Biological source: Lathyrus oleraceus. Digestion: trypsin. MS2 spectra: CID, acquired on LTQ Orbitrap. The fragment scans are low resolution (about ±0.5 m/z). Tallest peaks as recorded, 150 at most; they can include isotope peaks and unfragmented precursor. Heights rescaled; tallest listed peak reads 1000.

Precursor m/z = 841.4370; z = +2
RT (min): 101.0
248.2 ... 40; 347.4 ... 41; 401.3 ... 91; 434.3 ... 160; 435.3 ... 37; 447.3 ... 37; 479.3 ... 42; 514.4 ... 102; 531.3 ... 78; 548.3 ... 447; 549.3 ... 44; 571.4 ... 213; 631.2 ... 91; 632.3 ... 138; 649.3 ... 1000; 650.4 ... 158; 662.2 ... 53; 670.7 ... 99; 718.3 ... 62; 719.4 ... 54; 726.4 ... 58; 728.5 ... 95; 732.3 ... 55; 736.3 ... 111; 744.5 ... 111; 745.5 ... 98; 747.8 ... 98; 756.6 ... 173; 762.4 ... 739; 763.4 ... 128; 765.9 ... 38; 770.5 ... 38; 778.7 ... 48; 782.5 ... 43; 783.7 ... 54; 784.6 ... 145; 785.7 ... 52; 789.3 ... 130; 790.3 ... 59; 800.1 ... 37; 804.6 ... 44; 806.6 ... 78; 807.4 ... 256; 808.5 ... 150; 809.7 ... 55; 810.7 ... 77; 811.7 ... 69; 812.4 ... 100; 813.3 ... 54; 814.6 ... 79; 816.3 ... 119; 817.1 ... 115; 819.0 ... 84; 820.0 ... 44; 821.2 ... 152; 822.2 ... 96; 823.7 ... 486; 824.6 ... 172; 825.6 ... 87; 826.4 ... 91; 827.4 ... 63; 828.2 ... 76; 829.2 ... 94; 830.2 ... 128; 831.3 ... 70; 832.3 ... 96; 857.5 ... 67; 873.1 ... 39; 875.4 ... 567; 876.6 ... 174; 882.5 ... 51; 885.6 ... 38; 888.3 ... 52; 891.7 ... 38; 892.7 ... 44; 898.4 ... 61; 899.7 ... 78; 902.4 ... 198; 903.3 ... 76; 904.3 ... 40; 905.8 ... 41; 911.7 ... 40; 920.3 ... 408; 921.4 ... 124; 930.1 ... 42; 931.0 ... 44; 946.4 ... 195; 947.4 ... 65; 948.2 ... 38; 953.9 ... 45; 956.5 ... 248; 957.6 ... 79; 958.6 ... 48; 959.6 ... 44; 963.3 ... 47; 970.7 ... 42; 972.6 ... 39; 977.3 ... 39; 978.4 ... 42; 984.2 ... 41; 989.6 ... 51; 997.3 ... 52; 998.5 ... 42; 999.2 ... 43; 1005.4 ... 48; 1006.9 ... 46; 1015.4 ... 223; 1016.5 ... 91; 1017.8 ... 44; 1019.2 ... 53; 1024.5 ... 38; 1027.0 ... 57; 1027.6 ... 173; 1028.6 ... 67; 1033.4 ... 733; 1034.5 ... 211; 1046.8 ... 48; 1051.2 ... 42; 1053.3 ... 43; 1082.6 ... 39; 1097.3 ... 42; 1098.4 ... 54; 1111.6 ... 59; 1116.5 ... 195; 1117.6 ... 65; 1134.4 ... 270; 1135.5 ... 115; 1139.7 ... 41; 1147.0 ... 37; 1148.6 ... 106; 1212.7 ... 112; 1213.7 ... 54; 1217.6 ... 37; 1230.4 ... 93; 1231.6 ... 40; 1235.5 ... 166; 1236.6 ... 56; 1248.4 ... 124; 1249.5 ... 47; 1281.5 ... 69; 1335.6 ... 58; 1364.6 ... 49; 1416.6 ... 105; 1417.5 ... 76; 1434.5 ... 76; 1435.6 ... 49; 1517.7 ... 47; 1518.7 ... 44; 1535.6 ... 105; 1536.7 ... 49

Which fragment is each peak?
248.2 (y2) | 434.3 (y4) | 548.3 (y5) | 762.4 (y7) | 875.4 (y8) | 946.4 (y9) | 1148.6 (y11) | 1235.5 (y12) | 1364.6 (y13) | 756.6 (y14^2+) | 736.3 (b7) | 807.4 (b8) | 920.3 (b9) | 1134.4 (b11) | 1248.4 (b12) | 1335.6 (b13) | 1535.6 (b15) | 857.5 (y8-H2O) | 1217.6 (y12-H2O) | 718.3 (b7-H2O) | 789.3 (b8-H2O) | 902.4 (b9-H2O) | 1116.5 (b11-H2O) | 1230.4 (b12-H2O) | 1416.6 (b14-H2O) | 1517.7 (b15-H2O) | 631.2 (b6-H2O or y6-H2O) | 649.3 (y6 or b6) | 1015.4 (b10-H2O or y10-H2O) | 1033.4 (y10 or b10) | 832.3 (prec-H2O^2+) | 435.3 (y4 M+1) | 549.3 (y5 M+1) | 763.4 (y7 M+1) | 790.3 (b8-H2O M+1) | 808.5 (b8 M+1) | 876.6 (y8 M+1) | 903.3 (b9-H2O M+1) | 921.4 (b9 M+1) | 947.4 (y9 M+1) | 1117.6 (b11-H2O M+1) | 1135.5 (b11 M+1) | 1236.6 (y12 M+1) | 1249.5 (b12 M+1) | 1536.7 (b15 M+1)

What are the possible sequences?
GLFESDSALLTNSVTK
Reliability: 0.99
Other contenders: nothing close